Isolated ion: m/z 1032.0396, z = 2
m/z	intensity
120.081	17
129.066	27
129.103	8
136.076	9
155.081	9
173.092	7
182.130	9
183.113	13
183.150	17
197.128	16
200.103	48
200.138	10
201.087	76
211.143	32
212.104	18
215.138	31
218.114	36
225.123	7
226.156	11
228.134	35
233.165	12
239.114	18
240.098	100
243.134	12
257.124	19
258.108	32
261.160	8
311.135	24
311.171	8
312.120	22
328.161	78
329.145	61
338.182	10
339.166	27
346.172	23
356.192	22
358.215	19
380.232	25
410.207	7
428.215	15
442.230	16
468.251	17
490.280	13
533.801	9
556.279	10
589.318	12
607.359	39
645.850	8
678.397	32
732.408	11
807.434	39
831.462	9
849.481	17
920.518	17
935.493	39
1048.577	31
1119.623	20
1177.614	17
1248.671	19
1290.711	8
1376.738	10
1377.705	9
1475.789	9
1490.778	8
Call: ELPGPKQVAEQLAEQVQQA, probable
Molecular formula: C89H147N25O31; Calculated mass: 2062.0695 Da; Error: -2.3 ppm; Matched intensity: 43%; Bond coverage: 8 of 18; Cleavage: one end was not made by the enzyme; Residues the ladder does not order: E1-L2, P3-V8, E10-Q11, A13-E14, Q15-V16, Q18-A19
Fragment matches:
  328.161 y3-H2O
  201.087 y2-NH3
  329.145 y3-NH3
  200.103 y2-H2O
  607.359 int PGPKQV
  218.114 y2
  215.138 a2
  380.232 int PGPK
  346.172 y3
  356.192 int QVQ
  920.518 b9
  1177.614 b11
  849.481 b8
  442.230 int AEQL
  428.215 y4-NH3
  589.318 b11²⁺
  243.134 b2
  732.408 b7-H2O
  556.279 y5-NH3
  831.462 b8-H2O
  1290.711 b12
  1490.778 b14
  645.850 b12²⁺
  225.123 b2-H2O

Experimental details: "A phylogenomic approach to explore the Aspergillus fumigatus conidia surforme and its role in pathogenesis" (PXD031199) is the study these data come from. Sample details: material: conidial surface peptides (trypsin shaving); medium: potato dextrose agar. Proteolysis was carried out with trypsin. These spectra were measured on Q Exactive HF.